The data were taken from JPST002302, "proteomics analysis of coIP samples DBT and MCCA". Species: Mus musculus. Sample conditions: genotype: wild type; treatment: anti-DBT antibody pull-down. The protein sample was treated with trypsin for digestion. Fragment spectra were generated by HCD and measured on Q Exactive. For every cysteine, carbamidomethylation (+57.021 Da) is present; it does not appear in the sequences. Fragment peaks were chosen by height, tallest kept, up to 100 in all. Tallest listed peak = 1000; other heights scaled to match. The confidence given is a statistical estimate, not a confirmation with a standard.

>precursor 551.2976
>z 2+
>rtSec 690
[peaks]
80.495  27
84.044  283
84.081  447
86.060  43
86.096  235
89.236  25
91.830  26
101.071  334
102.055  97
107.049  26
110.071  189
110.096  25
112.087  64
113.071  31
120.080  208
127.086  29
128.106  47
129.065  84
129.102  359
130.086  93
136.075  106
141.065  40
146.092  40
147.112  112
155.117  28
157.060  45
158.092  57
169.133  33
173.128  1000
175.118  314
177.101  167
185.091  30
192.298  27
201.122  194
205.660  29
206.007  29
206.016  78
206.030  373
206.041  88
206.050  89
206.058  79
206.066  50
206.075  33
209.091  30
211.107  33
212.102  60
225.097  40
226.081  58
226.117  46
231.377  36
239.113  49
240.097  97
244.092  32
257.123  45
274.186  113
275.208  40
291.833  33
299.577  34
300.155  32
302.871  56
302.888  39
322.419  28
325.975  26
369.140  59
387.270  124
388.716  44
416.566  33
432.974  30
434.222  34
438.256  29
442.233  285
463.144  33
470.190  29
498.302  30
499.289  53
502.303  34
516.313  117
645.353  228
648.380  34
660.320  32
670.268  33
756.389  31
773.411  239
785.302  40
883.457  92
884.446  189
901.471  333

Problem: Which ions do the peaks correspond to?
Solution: 173.128 [a2] | 101.071 [immonium Q] | 901.471 [y7] | 175.118 [y1] | 442.233 [y7-H2O 2+] | 84.044 [immonium E-H2O] | 773.411 [y6] | 86.096 [immonium L/I] | 645.353 [y5] | 201.122 [b2] | 884.446 [y7-NH3] | 387.270 [y3] | 516.313 [y4] | 274.186 [y2] | 102.055 [immonium E] | 883.457 [y7-H2O] | 112.087 [immonium R-NH3] | 158.092 [y1-NH3] | 499.289 [y4-NH3] | 257.123 [QQ internal] | 756.389 [y6-NH3] | 498.302 [y4-H2O]

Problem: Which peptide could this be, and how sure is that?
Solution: TVQQEEIVR
Probability correct: 99%
Competing matches: none

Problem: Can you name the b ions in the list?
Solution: b2.

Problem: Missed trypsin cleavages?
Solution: No missed cleavages.